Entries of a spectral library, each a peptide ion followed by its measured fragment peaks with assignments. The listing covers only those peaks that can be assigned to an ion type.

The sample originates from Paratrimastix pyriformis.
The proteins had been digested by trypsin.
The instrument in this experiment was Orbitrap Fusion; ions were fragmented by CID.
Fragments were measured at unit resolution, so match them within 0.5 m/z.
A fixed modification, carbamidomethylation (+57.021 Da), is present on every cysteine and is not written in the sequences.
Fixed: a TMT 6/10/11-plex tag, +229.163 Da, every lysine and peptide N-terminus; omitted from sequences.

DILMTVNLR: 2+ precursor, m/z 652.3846
345.29:973 <b1>
385.26:174 <y3-NH3>
402.29:99 <y3>
430.33:214 <a2>
458.29:504 <b2>
501.33:115 <y4>
571.33:691 <b3>
602.32:295 <y5>
643.54:915 <prec-H2O++>
702.33:570 <b4>
733.34:538 <y6>
785.40:263 <b5-H2O>
803.45:556 <b5>
846.48:834 <y7>
902.59:305 <b6>
959.76:999 <y8>
988.60:64 <a7>
1016.63:553 <b7>
1129.80:333 <b8>
ID confidence: 99%

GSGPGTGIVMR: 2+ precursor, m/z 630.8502
287.23:101 <b1>
346.23:171 <a2>
374.28:188 <b2>
388.29:185 <y3-NH3>
431.24:211 <b3>
575.40:154 <y5>
621.78:867 <prec-H2O++>
743.37:660 <b7>
830.52:414 <y8>
856.47:999 <b8>
887.48:357 <y9>
955.58:683 <b9>
974.64:273 <y10>
1086.75:701 <b10>
ID confidence: 99%